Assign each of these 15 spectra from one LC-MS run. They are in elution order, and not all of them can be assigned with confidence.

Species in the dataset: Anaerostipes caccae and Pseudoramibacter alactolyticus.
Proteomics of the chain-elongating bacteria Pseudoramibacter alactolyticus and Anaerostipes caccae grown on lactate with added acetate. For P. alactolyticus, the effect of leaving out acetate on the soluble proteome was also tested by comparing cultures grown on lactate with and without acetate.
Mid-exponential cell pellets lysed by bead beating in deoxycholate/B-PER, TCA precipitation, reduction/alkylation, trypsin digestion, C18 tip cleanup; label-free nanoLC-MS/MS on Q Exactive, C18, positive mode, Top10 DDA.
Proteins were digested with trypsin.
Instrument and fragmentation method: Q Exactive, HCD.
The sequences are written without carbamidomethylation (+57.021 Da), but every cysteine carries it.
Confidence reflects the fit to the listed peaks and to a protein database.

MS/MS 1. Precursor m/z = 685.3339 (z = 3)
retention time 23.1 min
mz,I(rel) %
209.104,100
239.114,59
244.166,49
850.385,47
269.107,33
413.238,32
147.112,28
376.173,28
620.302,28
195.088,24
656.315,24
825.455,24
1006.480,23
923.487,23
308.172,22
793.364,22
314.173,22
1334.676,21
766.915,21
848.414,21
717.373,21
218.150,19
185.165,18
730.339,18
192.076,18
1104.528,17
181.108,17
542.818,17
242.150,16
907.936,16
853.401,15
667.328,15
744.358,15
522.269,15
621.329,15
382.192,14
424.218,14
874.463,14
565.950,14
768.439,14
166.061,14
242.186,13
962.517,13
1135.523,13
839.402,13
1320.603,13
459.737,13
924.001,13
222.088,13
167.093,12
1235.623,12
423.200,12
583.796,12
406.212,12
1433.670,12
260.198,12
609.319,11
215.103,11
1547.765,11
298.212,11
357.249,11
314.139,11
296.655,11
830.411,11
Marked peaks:
y1 +K	147.11
y2 +A	218.15
y4 +GM	406.21
y6 +SY	656.32
y7 +H	793.36
y8 +G	850.39
y10 +GV	1006.48
y11 +E	1135.52
y13 +NA	1320.60
y14 +I	1433.67
y16^2+ +MI	839.40
y17^2+ +H	907.94
b2 +TH	239.11
b3 +H	376.17
b5 +MI	620.30
b7^2+ +IN	424.22
b8^2+ +A	459.74
b10 +EG	1104.53
b7-17	830.41
int HMI	382.19
Ranking:
1) THHMIINAEGVGHSYGMAK isolated at M+1, probability 99%
Molecular formula: C88H137N27O26S2; Intensity explained: 34%; Bond coverage: 14 of 18; Protein match: ATP-dependent 6-phosphofructokinase (pfkA, B0MAK6)

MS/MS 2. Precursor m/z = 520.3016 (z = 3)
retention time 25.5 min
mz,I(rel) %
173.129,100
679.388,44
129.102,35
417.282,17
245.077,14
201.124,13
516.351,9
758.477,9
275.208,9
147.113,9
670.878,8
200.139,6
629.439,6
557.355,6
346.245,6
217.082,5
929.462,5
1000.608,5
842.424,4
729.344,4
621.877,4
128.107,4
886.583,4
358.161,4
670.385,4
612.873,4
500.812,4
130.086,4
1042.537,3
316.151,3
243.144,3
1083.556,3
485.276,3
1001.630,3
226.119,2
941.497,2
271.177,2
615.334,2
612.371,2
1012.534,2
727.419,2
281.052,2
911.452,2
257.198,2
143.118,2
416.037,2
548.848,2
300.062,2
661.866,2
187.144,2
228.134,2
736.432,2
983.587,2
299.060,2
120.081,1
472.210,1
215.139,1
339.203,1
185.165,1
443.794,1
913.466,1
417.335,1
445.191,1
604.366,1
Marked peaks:
y1 +K	147.11
y2 +K	275.21
y3 +A	346.25
y4 +A	417.28
y5 +V	516.35
y6 +L	629.44
y7 +E	758.48
y8 +K	886.58
y8^2+	443.79
y9 +N	1000.61
y9^2+	500.81
y10^2+ +L	557.36
y11^2+ +E	621.88
y12^2+ +D	679.39
b2 +SI	201.12
b3 +D	316.15
b4 +E	445.19
b8	929.46
b9 +L	1042.54
y1-18	129.10
y1-17	130.09
y2-18	257.20
y9-17	983.59
y11-18^2+	612.87
y12-18^2+	670.39
y12-17^2+	670.88
y13-17^2+	727.42
b8-18	911.45
a2	173.13
int AK	200.14
int DE-28	217.08
int LN	228.13
int NK	243.14
int DE	245.08
int AAK	271.18
int IDE	358.16
int ELNK	485.28
Ranking:
1) SIDELNKELVAAKK isolated at M+1, probability 99%
Molecular formula: C68H120N18O23; Intensity explained: 87%; Bond coverage: 12 of 13; Protein match: Large ribosomal subunit protein uL29 (rpmC, B0MGU5)

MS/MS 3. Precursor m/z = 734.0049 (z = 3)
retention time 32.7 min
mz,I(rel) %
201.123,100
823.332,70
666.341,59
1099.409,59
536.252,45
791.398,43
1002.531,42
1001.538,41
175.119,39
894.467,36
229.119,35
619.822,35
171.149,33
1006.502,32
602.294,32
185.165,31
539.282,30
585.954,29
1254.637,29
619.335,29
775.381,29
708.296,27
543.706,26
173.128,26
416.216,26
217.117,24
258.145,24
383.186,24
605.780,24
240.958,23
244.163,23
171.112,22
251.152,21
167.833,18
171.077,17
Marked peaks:
y1 +R	175.12
y4 +EMT	536.25
y6 +GD	708.30
y7 +D	823.33
y9 +EM[Oxidation]	1099.41
b7	791.40
b9 +PL	1001.54
Ranking:
1) SKIEMTTPLVEM[Oxidation]DGDEMTR isolated at M+1, probability 90%
Molecular formula: C89H151N23O35S3; Intensity explained: 27%; Bond coverage: 7 of 18; Protein match: Isocitrate dehydrogenase [NADP] (ANACAC_00151, B0M9I3)

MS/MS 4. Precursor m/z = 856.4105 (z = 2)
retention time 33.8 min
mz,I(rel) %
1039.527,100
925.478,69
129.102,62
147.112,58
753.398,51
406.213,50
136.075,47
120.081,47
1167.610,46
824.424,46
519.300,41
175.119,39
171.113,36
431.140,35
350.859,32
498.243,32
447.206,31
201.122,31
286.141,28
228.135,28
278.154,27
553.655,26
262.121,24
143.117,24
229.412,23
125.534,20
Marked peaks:
y1 +K	147.11
y2 +M	278.15
y4 +GA	406.21
y5 +L	519.30
y7 +AY	753.40
y8 +A	824.42
y9 +T	925.48
y10 +N	1039.53
b2 +IG	171.11
b3 +D	286.14
y1-18	129.10
a2	143.12
int GDEE	431.14
immonium Y	136.08
Ranking:
1) IGDEEQNTAAYLGAMK isolated at M+1, probability 99%
Molecular formula: C72H115N19O27S; Intensity explained: 64%; Bond coverage: 10 of 15; Protein match: PHP domain protein (ANACAC_00284, B0M9R2)

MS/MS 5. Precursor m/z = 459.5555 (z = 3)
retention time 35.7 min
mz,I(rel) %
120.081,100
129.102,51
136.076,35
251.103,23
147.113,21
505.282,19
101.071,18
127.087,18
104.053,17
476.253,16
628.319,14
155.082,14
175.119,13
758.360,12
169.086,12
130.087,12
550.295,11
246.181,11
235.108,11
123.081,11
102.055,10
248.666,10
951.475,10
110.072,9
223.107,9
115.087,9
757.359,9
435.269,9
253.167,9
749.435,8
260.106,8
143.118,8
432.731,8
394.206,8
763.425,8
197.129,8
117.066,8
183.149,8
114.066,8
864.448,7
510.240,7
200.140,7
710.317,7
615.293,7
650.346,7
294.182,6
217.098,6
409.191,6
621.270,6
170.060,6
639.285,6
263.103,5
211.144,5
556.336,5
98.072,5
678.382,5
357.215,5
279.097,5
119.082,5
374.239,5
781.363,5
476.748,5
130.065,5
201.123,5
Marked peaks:
y1 +R	175.12
y3 +FI	435.27
y4 +D	550.30
y5 +K	678.38
y6 +A	749.44
y7 +N[Deamidated]	864.45
y7^2+	432.73
y8 +S	951.48
y8^2+	476.25
y10^2+ +DY	615.29
b2 +FD	263.10
a2	235.11
immonium F	120.08
immonium Y	136.08
Ranking:
1) FDYSN[Deamidated]AKDFIR, probability 99%
Molecular formula: C63H89N15O20; Precursor error: +2.8 ppm; Intensity explained: 33%; Bond coverage: 9 of 10; Protein match: Glucose-6-phosphate isomerase (pgi, B0MH85)

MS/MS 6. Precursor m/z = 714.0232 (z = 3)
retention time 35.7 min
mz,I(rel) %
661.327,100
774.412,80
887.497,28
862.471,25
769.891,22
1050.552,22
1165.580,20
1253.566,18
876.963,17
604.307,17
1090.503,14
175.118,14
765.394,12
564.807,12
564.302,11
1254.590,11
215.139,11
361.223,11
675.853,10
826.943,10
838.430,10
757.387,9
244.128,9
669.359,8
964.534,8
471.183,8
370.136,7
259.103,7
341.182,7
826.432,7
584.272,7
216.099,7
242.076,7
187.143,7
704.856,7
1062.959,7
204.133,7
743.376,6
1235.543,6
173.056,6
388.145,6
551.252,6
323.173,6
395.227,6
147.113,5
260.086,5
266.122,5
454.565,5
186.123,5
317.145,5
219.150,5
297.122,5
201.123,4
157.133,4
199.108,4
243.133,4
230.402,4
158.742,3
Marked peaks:
y1 +R	175.12
y3 +SV	361.22
y5 +NE	604.31
y6 +G	661.33
y7 +L	774.41
y8 +I	887.50
y9 +Y	1050.55
y10 +D	1165.58
y12^2+ +GK	675.85
y14^2+ +TS	769.89
y15^2+ +L	826.43
y16^2+ +T	876.96
b2 +N[Deamidated]G	173.06
b3 +S	260.09
b4 +Q	388.15
b11	1090.50
b12 +Y	1253.57
y7-17	757.39
b3-18	242.08
b4-18	370.14
b5-18	471.18
b6-18	584.27
b12-18	1235.54
int GK	186.12
int TL-28	187.14
int TL	215.14
int SQ	216.10
int KD	244.13
int SQT	317.15
Ranking:
1) N[Deamidated]GSQTLTSGKDYILGNESVR, probability 98%
Molecular formula: C89H146N26O35; Precursor error: +1.6 ppm; Intensity explained: 69%; Bond coverage: 14 of 19; Protein match: Repeat protein (ANACAC_01693, B0MDQ0)

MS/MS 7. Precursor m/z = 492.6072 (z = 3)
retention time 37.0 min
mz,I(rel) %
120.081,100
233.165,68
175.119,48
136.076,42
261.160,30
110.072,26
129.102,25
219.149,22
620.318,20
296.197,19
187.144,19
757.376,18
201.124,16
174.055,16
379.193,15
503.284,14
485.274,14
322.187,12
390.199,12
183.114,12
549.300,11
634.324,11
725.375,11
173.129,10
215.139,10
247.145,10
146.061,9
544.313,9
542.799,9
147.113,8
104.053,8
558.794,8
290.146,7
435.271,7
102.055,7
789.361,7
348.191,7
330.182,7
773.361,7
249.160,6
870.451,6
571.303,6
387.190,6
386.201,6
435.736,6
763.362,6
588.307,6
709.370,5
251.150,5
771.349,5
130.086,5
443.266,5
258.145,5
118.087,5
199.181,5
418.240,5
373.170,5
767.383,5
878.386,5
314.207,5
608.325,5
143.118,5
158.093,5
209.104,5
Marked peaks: no assignments
Ranking: unidentified

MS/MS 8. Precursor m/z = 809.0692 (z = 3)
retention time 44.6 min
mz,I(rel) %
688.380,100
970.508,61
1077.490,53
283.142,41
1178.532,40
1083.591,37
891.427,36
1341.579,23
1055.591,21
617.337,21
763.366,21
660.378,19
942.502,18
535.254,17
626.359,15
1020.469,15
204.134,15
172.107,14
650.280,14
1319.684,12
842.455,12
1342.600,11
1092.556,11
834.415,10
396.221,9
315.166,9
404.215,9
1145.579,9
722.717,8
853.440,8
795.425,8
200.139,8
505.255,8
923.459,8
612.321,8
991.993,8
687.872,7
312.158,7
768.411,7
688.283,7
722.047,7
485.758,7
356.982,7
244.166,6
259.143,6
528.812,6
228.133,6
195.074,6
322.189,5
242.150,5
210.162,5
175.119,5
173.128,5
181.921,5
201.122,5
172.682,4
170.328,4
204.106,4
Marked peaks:
y2 +GK	204.13
y4 +AE	404.22
y5 +M	535.25
y6 +D	650.28
y7 +L	763.37
y8 +A	834.42
y9 +G	891.43
y10 +E	1020.47
y11 +G	1077.49
y12 +T	1178.53
y13 +Y	1341.58
b5	617.34
b6 +A	688.38
b8 +PG	842.46
b9 +Q	970.51
b9^2+	485.76
b10 +I	1083.59
y3-18	315.17
b7-17	768.41
a6	660.38
int QI	242.15
int PGQ	283.14
Ranking:
1) AREFIAPGQIYTGEGALDMAEGK isolated at M+1, probability 99%
Molecular formula: C106H166N28O35S; Intensity explained: 66%; Bond coverage: 15 of 22; Protein match: Alcohol dehydrogenase, iron-dependent (ANACAC_03488, B0MIN3)

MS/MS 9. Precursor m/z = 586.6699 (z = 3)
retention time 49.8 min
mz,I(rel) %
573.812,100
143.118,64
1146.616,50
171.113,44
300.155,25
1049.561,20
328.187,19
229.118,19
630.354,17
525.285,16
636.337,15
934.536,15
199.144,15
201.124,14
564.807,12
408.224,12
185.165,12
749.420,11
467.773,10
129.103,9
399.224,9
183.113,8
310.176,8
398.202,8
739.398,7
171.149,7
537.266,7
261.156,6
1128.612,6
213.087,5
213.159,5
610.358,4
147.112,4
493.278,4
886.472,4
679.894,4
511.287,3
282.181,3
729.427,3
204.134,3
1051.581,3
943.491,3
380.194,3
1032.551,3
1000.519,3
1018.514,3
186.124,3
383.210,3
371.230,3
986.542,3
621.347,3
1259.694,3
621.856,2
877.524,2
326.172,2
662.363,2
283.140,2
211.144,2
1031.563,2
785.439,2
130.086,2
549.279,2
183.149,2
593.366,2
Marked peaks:
y1 +K	147.11
y2 +G	204.13
y3 +G	261.16
y4 +F	408.22
y5 +E	537.27
y6 +V	636.34
y7 +I	749.42
y9 +GK	934.54
y9^2+	467.77
y10 +N[Deamidated]	1049.56
y10^2+	525.29
y11 +P	1146.62
y11^2+	573.81
y12 +L	1259.69
y12^2+	630.35
y13^2+ +V	679.89
y14^2+ +V	729.43
b2 +GL	171.11
b3 +E	300.16
b4 +V	399.22
y1-18	129.10
y1-17	130.09
y2-18	186.12
y11-18	1128.61
y11-18^2+	564.81
y12-18^2+	621.35
b6-18	593.37
a2	143.12
a4	371.23
int VV-28	171.15
int LP-28	183.15
int VL-28	185.17
int VV	199.14
int EV-28	201.12
int LP	211.14
int PN[Deamidated]	213.09
int VL	213.16
int EV	229.12
int EVV-18	310.18
int LPN[Deamidated]	326.17
int EVV	328.19
int PN[Deamidated]GK	398.20
int PN[Deamidated]GKI	511.29
int PN[Deamidated]GKIV	610.36
Ranking:
1) GLEVVLPN[Deamidated]GKIVEFGGK isolated at M+1, probability 90%
Molecular formula: C81H133N19O24; Intensity explained: 90%; Bond coverage: 14 of 16; Protein match: Glycolate oxidase, subunit GlcD (ANACAC_01353, B0MCR1)

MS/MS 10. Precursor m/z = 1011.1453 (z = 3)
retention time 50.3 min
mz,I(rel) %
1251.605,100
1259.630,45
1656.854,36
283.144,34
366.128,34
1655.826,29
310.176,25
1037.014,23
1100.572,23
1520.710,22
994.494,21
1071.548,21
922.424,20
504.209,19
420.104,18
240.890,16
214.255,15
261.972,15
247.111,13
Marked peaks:
y2 +YK	310.18
y11	1251.61
y14 +YLK	1655.83
y18^2+	1037.01
y22^2+	1259.63
b3 +SDY	366.13
Ranking:
1) SDYFSEQTGNFVYLKPENMQLTGAYK isolated at M+1, probability 60%

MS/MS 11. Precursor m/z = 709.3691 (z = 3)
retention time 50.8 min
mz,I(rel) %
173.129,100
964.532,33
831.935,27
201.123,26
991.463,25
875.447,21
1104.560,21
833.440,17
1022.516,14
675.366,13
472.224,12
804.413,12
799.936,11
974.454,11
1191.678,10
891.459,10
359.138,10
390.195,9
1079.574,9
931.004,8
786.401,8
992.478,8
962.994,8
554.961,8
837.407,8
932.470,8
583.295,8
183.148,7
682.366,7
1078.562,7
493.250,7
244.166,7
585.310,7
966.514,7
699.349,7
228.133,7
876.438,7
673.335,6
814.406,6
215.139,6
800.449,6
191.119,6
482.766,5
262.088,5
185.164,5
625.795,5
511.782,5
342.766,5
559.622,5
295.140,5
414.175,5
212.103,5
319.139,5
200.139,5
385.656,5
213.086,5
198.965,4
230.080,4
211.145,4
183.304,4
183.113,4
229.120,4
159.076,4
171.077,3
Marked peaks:
y4	583.30
y5 +V	682.37
y8 +PGK	964.53
y8^2+	482.77
y9 +N	1078.56
y10 +L	1191.68
y14^2+	831.94
y16^2+ +FD	962.99
b2 +TV	201.12
b2-18	183.11
a2	173.13
int PNM[Oxidation]	359.14
int PNM[Oxidation]I	472.22
int PNM[Oxidation]IL	585.31
int PNM[Oxidation]ILN	699.35
y9 M+1	1079.57
Ranking:
1) TVFDPNM[Oxidation]ILNPGKVCYKL isolated at M+1, probability 80%
2) TVFDP[Oxidation]NMILNPGKVCYKL isolated at M+1, probability 5%
Localization is not certain.
Protein match: Glycolate oxidase, subunit GlcD (ANACAC_01345, B0MCQ3)

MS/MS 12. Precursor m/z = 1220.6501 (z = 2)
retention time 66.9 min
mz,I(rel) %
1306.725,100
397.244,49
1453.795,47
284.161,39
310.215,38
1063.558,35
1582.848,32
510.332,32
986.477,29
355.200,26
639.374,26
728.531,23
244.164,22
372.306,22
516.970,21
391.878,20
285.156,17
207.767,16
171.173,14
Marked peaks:
y2 +PK	244.16
y12	1306.73
y13 +F	1453.80
y14 +E	1582.85
b3 +SPV	284.16
b4 +I	397.24
b5 +L	510.33
b6 +E	639.37
b9 +SME	986.48
y3-18	355.20
int PVI	310.22
Ranking:
1) SPVILESMEFPEPVIDVAIEPK isolated at M+1, probability 90%
Molecular formula: C112H179N23O35S; Intensity explained: 73%; Bond coverage: 8 of 21; Protein match: Elongation factor G (fusA, B0MHE9)

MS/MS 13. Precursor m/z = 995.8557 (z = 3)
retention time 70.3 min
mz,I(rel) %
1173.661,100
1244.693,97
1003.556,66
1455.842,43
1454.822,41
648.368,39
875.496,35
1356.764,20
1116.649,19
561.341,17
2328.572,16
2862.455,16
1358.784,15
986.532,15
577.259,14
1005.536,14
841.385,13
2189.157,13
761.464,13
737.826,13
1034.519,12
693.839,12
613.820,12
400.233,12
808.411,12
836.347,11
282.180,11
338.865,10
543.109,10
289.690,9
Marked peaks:
y5	561.34
y6 +S	648.37
y7 +L	761.46
y8 +N	875.50
y9 +Q	1003.56
y10 +L	1116.65
y11 +G	1173.66
y12 +A	1244.69
y14 +PI	1454.82
b5	577.26
y9-17	986.53
int PIA	282.18
Ranking:
1) VFDSQLYTYGIENPIAGLQNLSATTLR isolated at M+1, probability 90%
Molecular formula: C134H210N34O43; Intensity explained: 64%; Bond coverage: 10 of 26; Protein match: SPFH/Band 7/PHB domain protein (HMP0721_1472, E6MHI7)

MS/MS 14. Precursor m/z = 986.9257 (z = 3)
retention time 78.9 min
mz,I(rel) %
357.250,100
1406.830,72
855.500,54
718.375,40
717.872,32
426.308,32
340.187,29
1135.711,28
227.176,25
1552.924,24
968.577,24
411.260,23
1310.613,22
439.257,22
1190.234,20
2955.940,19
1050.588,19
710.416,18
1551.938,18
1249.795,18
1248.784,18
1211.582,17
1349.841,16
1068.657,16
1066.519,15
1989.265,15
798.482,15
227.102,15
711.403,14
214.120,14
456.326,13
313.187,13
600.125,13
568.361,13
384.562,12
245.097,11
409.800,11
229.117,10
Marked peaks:
y3 +PLK	357.25
y4 +V	456.33
y7 +NEV	798.48
y8 +G	855.50
y9 +L	968.58
y13	1406.83
b4	426.31
b11	1135.71
b11^2+	568.36
b12 +I	1248.78
b13 +T	1349.84
b15 +TT	1551.94
int PE	227.10
int LL	227.18
int EV	229.12
int PEL	340.19
int IPSL	411.26
int PELV	439.26
b12 M+1	1249.80
Ranking:
1) KLAIPSLLLGEITTTPELVLGNEVVPLK isolated at M+1, probability 90%
Molecular formula: C137H237N31O40; Intensity explained: 61%; Bond coverage: 10 of 27; Protein match: Phosphoribosylformylglycinamidine synthase (ANACAC_00434, B0MA60)

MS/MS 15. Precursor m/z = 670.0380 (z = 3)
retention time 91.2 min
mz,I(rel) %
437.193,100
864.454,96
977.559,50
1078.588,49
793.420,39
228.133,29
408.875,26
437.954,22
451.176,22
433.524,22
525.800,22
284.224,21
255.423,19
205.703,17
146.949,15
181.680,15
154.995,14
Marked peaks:
y6	793.42
y7 +A	864.45
y8 +I	977.56
y9 +T	1078.59
b2 +VQ	228.13
Ranking:
1) VQAAADLLFTIANYLVER isolated at M+1, probability 90%
Molecular formula: C92H147N23O27; Intensity explained: 46%; Bond coverage: 5 of 17; Protein match: ATPase/histidine kinase/DNA gyrase B/HSP90 domain protein (HMP0721_1950, E6MIW5)